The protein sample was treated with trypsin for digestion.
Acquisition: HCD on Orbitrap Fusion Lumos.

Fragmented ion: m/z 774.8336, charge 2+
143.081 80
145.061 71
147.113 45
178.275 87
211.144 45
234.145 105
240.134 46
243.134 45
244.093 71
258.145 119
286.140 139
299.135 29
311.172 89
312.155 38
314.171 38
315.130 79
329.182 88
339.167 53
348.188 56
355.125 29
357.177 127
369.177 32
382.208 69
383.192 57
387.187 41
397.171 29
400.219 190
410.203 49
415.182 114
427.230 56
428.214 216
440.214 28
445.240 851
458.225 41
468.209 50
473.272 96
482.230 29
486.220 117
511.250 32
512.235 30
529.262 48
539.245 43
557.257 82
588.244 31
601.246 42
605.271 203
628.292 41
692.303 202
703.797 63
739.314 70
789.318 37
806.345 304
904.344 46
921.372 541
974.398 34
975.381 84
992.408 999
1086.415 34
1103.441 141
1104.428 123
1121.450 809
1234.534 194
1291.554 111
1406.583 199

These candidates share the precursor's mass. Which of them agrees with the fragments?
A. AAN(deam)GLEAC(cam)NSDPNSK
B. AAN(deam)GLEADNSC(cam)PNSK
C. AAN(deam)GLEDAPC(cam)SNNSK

Candidate B. b and y ions matched to peaks: 18 for A, 21 for B and 15 for C.

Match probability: 0.99
Interpreted peaks: b2 143.081, y1 147.113, y2 234.145, LE internal 243.134, AN(deam)G internal 244.093, N(deam)GL internal 286.140, PNS internal 299.135, LEA internal 314.171, b4 315.130, y3 348.188, AN(deam)GL internal 357.177, a5 400.219, b5-H2O 410.203, N(deam)GLE internal 415.182, y4-H2O 427.230, b5 428.214, y4 445.240, a6 529.262, b6-H2O 539.245, b6 557.257, y5-NH3 588.244, y5 605.271, b7 628.292, y6 692.303, y13++ 703.797, y14++ 739.314, y7-NH3 789.318, y7 806.345, y8-NH3 904.344, y8 921.372, y9-H2O 974.398, y9-NH3 975.381, y9 992.408, b11-H2O 1086.415, y10-H2O 1103.441, b11 1104.428, y10 1121.450, y11 1234.534, y12 1291.554, y13 1406.583